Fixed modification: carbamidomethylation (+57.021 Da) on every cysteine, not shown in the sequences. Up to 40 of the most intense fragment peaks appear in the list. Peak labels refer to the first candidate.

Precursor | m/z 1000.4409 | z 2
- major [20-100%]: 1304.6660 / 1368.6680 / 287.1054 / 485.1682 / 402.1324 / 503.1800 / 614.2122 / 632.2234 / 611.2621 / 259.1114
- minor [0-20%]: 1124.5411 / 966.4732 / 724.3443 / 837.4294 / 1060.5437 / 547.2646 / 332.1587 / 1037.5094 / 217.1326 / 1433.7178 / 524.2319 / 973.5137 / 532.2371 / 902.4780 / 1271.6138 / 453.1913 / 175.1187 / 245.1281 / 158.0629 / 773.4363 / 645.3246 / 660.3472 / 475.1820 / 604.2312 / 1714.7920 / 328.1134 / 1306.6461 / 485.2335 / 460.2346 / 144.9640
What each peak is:
y1 +R: 175.1187
y3 +MM[+15.9949]: 453.1913
y4 +A: 524.2319
y5 +S: 611.2621
y6 +L: 724.3443
y7 +L: 837.4294
y8 +E: 966.4732
y9 +A: 1037.5094
y10 +S: 1124.5411
y11 +F: 1271.6138
y12 +P: 1368.6680
b1 +[+26.0157]-M: 158.0629
b2 +E: 287.1054
b3 +D: 402.1324
b4 +T: 503.1800
b5 +E: 632.2234
y4-64: 460.2346
y5-64: 547.2646
y6-64: 660.3472
y7-64: 773.4363
y8-64: 902.4780
y9-64: 973.5137
y10-64: 1060.5437
y12-64: 1304.6660
b4-18: 485.1682
b5-18: 614.2122
a2: 259.1114
a4: 475.1820
a5: 604.2312
internal-PF-28: 217.1326
internal-PF: 245.1281
internal-PFS: 332.1587
internal-PFSAE: 532.2371
internal-PFSAEL: 645.3246
Suggested sequence: [+26.0157]-MEDTEPFSAELLSAMM[+15.9949]R
Confidence: 50%
Next best: [+26.0157]-MEDTEPFSAELLSAM[+15.9949]MR, probability 40%
Same sequence; the site is what is uncertain.
Protein: Guanine nucleotide-binding protein G(o) subunit alpha (Gnao1, P18872)
Protein's organism: Mus musculus

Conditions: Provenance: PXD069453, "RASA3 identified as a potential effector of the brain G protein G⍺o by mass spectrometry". The sample material stems from Mus musculus. The sample was digested using trypsin. Precursors were fragmented using HCD; instrument: Q Exactive Plus.